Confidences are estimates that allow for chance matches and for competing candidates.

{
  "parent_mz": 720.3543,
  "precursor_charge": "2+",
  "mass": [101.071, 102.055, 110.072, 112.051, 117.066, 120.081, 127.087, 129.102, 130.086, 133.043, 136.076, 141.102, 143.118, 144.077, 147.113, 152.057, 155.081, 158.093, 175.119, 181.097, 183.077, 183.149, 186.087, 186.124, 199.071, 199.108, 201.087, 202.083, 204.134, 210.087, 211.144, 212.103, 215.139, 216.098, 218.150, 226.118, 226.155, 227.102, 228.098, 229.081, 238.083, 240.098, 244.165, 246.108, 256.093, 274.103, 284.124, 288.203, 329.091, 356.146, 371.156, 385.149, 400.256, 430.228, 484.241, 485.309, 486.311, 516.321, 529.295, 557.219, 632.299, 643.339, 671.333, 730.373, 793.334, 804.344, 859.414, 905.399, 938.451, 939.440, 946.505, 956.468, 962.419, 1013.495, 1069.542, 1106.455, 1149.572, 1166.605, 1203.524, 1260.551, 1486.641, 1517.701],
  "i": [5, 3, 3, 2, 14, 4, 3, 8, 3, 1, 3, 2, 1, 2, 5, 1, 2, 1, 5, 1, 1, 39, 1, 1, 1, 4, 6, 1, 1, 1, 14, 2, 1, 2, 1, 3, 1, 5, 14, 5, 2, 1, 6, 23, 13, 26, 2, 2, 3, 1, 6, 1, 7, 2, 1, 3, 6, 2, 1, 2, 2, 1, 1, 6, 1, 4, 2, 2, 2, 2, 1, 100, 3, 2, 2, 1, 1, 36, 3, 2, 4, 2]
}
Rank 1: (+57.02)-SEPIPESNEGPVK, more likely than not, 65%; else SE(+57.02)PIPESNEGPVK, less likely, 5%
The doubt is over which residue is modified.
Measured neutral mass: 1438.694 Da
Peak labels under the best match:
102.06: Imm-E
117.07: a1
127.09: int(GP-28)
129.10: y1-18
130.09: y1-17
147.11: y1
155.08: int(GP)
183.15: int(PI-28)
199.11: int(EP-28)
202.08: int(SN)
211.14: int(PI)
227.10: int(EP)
246.11: a2
256.09: b2-18
274.10: b2
284.12: int(EGP)
371.16: b3
400.26: y4
484.24: b4
529.30: y5
557.22: int(PESNE)
643.34: y6
730.37: y7
859.41: y8
938.45: y9-18
939.44: y9-17
956.47: y9
1069.54: y10
1149.57: y11-17
1166.61: y11

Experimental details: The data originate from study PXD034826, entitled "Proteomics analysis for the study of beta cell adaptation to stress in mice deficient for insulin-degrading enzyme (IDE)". Organism(s): Mus musculus. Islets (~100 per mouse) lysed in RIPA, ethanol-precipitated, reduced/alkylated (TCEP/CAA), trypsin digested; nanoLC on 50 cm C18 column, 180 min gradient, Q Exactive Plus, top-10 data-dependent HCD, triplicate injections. Conditions of this sample: strain: NOD; material: pancreatic islets. Digest: trypsin. Note that fragments of known charge are reported as if singly charged.